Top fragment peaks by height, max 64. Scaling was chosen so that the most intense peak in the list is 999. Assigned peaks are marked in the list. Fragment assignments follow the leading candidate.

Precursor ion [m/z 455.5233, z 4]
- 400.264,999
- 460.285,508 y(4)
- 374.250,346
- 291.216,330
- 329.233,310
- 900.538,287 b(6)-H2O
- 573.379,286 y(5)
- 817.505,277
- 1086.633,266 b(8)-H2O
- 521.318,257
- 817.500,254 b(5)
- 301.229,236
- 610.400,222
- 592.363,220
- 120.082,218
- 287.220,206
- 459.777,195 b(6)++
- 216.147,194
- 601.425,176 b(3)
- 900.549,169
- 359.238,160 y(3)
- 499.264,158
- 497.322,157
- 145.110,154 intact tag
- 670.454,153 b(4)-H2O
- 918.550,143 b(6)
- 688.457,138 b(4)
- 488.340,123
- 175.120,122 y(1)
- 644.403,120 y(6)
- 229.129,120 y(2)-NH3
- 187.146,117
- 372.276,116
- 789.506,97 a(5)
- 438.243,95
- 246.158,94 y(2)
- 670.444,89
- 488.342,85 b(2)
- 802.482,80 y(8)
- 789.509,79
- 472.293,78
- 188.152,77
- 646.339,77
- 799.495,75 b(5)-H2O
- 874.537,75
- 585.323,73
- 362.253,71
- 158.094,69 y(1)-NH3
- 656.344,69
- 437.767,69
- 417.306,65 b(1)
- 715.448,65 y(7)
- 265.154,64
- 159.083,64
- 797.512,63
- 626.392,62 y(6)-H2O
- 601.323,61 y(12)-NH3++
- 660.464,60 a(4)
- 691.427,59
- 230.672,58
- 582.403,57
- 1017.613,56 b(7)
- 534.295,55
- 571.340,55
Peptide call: (itraq4)-K(itraq4)ALSETVSAALTIAR
Confidence in the match: 0.99
Modified residues: an iTRAQ 4-plex tag on the N-terminus and an iTRAQ 4-plex tag on K1 | Share of listed intensity explained: 40% | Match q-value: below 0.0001 | Neutral mass: 1818.064 Da

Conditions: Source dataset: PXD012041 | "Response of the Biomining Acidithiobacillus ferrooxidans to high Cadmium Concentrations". Sample source (organism): Acidithiobacillus ferrooxidans ATCC 53993. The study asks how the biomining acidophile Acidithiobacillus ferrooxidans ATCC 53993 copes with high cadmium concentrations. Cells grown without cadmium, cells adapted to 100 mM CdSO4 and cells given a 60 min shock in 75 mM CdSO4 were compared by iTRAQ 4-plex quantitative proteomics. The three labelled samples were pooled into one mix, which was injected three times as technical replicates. Enzymatic digestion was performed using trypsin. MS/MS acquired on TripleTOF 5600.